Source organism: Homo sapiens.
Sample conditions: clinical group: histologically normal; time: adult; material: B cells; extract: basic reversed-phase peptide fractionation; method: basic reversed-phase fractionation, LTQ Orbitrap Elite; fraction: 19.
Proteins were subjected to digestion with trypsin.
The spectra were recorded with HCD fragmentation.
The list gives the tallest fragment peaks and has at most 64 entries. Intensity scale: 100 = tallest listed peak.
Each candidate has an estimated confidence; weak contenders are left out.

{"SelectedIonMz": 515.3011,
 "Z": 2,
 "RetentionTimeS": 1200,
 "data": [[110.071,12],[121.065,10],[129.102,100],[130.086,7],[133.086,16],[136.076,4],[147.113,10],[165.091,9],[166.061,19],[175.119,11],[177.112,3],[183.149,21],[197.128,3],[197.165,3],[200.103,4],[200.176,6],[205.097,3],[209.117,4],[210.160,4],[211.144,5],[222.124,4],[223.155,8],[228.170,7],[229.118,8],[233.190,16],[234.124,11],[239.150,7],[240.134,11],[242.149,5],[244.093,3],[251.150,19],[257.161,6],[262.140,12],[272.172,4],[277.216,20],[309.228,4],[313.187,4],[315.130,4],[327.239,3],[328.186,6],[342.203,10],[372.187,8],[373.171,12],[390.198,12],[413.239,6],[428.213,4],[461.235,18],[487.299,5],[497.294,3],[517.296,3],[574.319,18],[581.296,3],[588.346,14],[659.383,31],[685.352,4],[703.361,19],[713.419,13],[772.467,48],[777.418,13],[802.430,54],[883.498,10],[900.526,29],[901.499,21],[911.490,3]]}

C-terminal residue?
K (lysine).

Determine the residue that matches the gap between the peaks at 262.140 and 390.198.
Gap of 128.058 observed, consistent with residue mass 128.059 for glutamine (Q).

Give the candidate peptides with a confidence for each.
1. KVVELAQDK	99%

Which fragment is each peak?
129.102: y1-H2O; 130.086: y1-NH3; 147.113: y1; 200.176: a2; 210.160: b2-H2O; 211.144: b2-NH3; 228.170: b2; 262.140: y2; 309.228: b3-H2O; 313.187: internal-LAQ; 315.130: internal-AQD; 327.239: b3; 328.186: internal-VVE; 342.203: internal-VEL; 372.187: y3-H2O; 373.171: y3-NH3; 390.198: y3; 413.239: internal-VELA; 428.213: internal-LAQD; 461.235: y4; 574.319: y5; 685.352: y6-H2O; 703.361: y6; 802.430: y7; 901.499: y8

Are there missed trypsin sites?
Uncut after K1; total 1.

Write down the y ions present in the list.
y1, y2, y3, y4, y5, y6, y7 and y8.

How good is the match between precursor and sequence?
m/z calculated: 515.3006. Resulting error: +1.0 ppm.